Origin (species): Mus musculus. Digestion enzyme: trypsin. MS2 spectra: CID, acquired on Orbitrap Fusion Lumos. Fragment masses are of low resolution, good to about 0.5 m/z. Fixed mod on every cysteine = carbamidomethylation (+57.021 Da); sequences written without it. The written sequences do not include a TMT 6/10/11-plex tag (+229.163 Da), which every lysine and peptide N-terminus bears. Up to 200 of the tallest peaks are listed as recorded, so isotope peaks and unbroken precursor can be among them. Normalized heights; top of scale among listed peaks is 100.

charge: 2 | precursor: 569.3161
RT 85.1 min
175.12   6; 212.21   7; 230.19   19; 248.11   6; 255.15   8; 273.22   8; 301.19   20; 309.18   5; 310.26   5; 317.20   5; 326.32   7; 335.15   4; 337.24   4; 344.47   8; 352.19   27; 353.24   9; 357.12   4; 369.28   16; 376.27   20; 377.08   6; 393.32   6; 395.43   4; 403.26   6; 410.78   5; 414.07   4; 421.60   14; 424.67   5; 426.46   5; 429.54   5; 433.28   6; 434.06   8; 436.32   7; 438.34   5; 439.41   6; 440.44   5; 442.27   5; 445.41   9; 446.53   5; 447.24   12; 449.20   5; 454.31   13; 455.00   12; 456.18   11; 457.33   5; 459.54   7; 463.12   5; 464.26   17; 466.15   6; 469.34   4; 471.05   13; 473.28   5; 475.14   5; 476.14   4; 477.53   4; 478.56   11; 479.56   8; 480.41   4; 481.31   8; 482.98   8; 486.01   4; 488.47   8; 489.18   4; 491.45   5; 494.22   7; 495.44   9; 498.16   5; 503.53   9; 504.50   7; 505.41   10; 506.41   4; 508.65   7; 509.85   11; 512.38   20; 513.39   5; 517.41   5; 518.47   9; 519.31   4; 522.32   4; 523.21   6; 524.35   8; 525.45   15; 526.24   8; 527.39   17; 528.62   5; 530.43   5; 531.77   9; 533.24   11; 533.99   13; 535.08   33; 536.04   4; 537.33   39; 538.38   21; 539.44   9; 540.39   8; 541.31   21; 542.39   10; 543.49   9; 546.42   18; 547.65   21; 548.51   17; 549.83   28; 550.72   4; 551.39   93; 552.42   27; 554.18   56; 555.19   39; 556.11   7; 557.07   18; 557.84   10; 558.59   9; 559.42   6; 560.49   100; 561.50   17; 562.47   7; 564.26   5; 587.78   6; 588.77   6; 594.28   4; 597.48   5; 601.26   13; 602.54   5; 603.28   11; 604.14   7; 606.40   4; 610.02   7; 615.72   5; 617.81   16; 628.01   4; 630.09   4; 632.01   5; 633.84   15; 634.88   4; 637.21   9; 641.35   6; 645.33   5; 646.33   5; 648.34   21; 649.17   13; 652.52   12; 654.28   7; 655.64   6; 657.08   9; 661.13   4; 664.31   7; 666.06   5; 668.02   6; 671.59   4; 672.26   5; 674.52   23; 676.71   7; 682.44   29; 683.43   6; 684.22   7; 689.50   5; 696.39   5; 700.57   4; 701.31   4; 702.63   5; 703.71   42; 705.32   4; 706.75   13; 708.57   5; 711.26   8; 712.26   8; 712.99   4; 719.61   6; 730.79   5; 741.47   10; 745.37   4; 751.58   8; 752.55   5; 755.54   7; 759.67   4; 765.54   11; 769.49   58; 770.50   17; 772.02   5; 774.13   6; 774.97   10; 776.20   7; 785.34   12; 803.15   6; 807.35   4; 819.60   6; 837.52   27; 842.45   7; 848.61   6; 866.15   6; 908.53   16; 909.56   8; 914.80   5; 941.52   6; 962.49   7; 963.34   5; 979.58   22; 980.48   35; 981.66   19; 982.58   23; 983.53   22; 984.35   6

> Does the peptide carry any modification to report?
None to report.

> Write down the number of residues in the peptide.
Residues: 8.

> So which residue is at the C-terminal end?
R = arginine.

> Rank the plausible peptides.
#1 AYAFSPPR (almost certain)

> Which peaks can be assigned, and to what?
[(175.12, "y1"), (301.19, "b1"), (369.28, "y3"), (464.26, "b2"), (517.41, "b3-18"), (535.08, "b3"), (536.04, "b3+i"), (560.49, "prec-18^2"), (603.28, "y5"), (674.52, "y6"), (682.44, "b4"), (683.43, "b4+i"), (769.49, "b5"), (770.50, "b5+i"), (837.52, "y7")]

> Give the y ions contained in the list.
y1, y3, y5, y6 and y7.